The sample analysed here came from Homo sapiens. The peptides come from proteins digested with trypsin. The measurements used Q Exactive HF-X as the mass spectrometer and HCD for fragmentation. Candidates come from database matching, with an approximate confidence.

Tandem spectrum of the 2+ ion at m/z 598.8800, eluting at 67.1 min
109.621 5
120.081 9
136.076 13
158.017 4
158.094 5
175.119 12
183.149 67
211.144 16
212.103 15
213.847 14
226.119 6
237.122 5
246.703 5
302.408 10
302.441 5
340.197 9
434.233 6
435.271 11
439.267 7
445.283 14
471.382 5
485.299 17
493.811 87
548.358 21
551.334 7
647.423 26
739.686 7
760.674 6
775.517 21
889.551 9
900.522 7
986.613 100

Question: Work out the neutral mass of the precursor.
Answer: Taking the proton mass 1.00728 off the m/z and then multiplying by 2 gives 1195.745 Da.

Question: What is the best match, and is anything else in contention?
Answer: PIPNKVIFIR
Estimated confidence: high

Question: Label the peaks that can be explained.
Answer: 120.081 (immonium F); 158.094 (y1-NH3); 175.119 (y1); 183.149 (a2); 211.144 (b2); 212.103 (int(PN)); 340.197 (int(PNK)); 435.271 (y3); 439.267 (int(PNKV)); 445.283 (y7++); 485.299 (y8-NH3++); 493.811 (y8++); 548.358 (y4); 647.423 (y5); 775.517 (y6); 986.613 (y8)

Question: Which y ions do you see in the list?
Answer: y1, y3, y4, y5, y6, y7 and y8.

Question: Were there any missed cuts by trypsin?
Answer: Count: 1. Location: after K5.